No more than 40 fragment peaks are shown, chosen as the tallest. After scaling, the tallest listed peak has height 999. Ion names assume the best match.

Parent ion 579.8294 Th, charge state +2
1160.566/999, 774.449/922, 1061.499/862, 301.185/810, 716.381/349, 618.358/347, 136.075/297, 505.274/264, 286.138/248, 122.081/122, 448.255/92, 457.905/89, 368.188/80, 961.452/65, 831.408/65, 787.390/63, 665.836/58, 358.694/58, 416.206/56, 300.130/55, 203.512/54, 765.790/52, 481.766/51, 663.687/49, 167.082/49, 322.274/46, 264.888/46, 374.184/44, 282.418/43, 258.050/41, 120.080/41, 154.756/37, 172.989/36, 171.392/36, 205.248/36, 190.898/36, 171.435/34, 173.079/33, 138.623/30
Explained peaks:
y3	301.185
y4	448.255
y5	505.274
y6	618.358
y8	774.449
b3	286.138
imm(F)	120.080
What it could be:
1. GDIVGVIGFPGK | 0.99
Formula: C54H87N13O15 | Theoretical neutral mass: 1157.6445 Da | Error: -0.2 ppm | Bonds covered: 6 of 11 | Order not shown by the fragments: G1-I3, G5-V6, P10-K12

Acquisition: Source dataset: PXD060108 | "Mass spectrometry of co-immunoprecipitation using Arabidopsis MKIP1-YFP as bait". The sample was obtained from Arabidopsis thaliana. Sample conditions: strain: Col-0; extract: anti-YFP co-immunoprecipitate. Proteins were proteolysed with trypsin. Analysis was carried out on Q Exactive. Where isotope peaks gave a fragment's charge, it was converted to its singly charged m/z.